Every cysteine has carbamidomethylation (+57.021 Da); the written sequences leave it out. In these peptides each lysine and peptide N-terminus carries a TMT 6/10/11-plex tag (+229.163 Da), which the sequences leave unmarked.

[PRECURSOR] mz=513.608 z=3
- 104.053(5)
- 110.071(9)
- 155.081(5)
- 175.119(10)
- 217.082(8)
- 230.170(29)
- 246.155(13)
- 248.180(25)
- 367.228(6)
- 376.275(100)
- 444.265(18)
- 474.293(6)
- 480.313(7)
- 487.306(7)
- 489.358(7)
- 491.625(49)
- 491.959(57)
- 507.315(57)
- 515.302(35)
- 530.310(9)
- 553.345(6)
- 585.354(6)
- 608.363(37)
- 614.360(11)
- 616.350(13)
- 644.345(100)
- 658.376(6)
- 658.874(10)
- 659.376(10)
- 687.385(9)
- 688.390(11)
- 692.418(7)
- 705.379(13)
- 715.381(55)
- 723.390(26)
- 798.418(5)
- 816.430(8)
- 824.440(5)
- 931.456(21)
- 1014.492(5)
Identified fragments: 104.053: Imm-M, 217.082: internal TD, 230.170: cleaved tag, 376.275: y1, 444.265: b2, 487.306: a3, 507.315: y2, 515.302: b3, 608.363: y3, 616.350: a4, 644.345: b4, 687.385: a5, 705.379: y4-H2O, 715.381: b5, 723.390: y4, 798.418: b6-H2O, 816.430: b6, 824.440: y5, 931.456: b7, 1014.492: b8-H2O
Likeliest peptide: VDAEATDTMK
P(correct): 99%
Intensity explained: 67%; Bonds covered: 8 of 9; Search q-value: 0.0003; Protein: Dolichyl-diphosphooligosaccharide--protein glycosyltransferase subunit STT3 (CTHT_0009650, G0S0D7); Measured neutral mass: 1537.802 Da; Order not shown by the fragments: V1-D2

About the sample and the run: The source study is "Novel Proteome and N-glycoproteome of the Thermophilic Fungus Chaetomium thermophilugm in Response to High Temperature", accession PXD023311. Sample from Thermochaetoides thermophila. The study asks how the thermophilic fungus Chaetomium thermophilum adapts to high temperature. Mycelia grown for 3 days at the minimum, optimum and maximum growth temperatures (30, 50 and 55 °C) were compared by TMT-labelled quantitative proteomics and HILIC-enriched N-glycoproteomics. Sample conditions: strain: CGMCC 3.17990; material: mycelium; medium: CCM medium; time: 3 days growth; temperature: 30, 50 and 55 °C mixed in one TMT set; fraction: 4. Protease for the digest: trypsin. Fragmentation by HCD; spectra measured on Q Exactive Plus.